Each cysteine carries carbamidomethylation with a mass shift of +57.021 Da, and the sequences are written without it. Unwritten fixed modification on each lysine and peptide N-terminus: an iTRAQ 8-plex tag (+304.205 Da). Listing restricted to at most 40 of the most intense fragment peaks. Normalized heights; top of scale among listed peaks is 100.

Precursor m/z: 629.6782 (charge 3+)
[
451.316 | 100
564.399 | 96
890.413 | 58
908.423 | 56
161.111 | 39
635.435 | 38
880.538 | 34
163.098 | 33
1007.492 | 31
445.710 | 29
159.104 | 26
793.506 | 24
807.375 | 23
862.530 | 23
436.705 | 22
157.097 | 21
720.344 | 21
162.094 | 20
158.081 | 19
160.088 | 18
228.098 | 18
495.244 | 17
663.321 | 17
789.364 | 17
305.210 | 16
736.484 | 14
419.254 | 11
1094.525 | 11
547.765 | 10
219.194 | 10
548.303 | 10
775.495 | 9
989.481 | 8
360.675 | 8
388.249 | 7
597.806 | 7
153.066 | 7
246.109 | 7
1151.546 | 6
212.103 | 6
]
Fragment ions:
y1: 451.316
y2: 564.399
y3: 635.435
y4: 736.484
y5: 793.506
y6: 880.538
b1: 419.254
b3: 663.321
b4: 720.344
b5: 807.375
b6: 908.423
b7: 1007.492
b8: 1094.525
b9: 1151.546
y5-H2O: 775.495
y5-H2O²⁺: 388.249
y6-H2O: 862.530
b5-H2O: 789.364
b6-H2O: 890.413
b7-H2O: 989.481
GST-H2O internal: 228.098
GST internal: 246.109
cleaved tag: 305.210
Sequence: NEDGSTVSGTALK
Estimated probability: 0.99
Modified residues: only the fixed ones
Explained intensity: 68%
Bonds covered: 11 of 12
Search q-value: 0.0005
From protein: Uncharacterized protein (PTTT1_LOCUS39312, A0A8J9TIT4)
Position in protein: 61-73
Precursor neutral mass: 1886.013 Da
Residues the ladder does not order: E2-D3

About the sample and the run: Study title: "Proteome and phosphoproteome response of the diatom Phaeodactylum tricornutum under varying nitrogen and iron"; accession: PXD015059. The sample derives from Phaeodactylum tricornutum. Recorded for this sample: material: cells. The sample was digested using trypsin. Acquisition instrument: LTQ Orbitrap Velos.